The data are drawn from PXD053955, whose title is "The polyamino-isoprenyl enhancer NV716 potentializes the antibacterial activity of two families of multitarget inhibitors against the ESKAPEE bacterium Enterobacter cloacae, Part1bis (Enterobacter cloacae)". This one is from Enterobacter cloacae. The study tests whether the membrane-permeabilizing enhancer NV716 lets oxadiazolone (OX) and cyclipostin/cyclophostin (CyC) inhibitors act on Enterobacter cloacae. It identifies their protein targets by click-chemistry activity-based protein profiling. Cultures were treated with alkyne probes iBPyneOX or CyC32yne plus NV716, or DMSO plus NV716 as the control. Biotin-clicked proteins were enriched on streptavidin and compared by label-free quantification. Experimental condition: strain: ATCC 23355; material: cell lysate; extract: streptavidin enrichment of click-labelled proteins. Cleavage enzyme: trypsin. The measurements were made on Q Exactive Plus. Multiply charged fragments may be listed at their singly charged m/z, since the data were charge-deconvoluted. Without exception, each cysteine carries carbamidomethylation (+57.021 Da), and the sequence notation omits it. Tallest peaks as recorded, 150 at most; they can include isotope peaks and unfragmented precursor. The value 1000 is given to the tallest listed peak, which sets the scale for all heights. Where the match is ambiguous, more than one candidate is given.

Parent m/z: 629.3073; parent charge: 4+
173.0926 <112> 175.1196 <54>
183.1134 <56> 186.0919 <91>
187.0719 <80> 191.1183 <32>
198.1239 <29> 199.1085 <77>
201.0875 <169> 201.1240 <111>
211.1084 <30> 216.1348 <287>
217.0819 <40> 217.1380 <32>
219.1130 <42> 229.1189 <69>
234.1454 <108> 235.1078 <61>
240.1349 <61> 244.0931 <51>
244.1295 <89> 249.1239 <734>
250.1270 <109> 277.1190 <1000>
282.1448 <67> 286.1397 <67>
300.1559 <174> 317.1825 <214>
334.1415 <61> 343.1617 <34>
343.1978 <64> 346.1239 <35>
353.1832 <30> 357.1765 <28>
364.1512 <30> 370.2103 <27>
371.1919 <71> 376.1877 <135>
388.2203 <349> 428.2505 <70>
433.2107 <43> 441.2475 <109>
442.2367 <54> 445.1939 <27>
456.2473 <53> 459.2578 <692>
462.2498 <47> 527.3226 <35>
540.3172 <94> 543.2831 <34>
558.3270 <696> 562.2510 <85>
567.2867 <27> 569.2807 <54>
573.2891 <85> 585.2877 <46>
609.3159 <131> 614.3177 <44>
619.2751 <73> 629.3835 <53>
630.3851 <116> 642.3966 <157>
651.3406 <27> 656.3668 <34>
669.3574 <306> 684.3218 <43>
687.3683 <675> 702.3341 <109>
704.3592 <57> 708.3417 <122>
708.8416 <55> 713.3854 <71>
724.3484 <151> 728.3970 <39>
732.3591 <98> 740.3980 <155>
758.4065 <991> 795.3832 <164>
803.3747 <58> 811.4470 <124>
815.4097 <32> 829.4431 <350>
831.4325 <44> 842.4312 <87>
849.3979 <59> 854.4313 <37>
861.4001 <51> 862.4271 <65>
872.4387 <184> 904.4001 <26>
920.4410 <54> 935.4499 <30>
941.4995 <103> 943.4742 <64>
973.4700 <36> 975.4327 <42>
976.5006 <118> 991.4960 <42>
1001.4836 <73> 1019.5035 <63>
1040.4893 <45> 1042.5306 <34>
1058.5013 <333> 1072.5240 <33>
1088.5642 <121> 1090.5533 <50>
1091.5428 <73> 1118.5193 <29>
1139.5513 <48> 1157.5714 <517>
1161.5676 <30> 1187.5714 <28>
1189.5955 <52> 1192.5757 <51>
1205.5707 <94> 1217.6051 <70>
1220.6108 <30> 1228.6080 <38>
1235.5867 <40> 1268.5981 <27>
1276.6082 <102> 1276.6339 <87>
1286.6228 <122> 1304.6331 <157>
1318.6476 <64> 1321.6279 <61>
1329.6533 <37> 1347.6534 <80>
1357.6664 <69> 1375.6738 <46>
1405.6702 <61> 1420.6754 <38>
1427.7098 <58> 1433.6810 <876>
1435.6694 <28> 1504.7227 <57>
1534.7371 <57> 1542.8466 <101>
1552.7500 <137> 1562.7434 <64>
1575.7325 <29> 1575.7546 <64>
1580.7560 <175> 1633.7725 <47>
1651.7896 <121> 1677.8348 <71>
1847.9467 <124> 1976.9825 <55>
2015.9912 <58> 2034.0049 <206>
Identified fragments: nothing assigned
Ranking: not identified
Observed mass: 2513.200 Da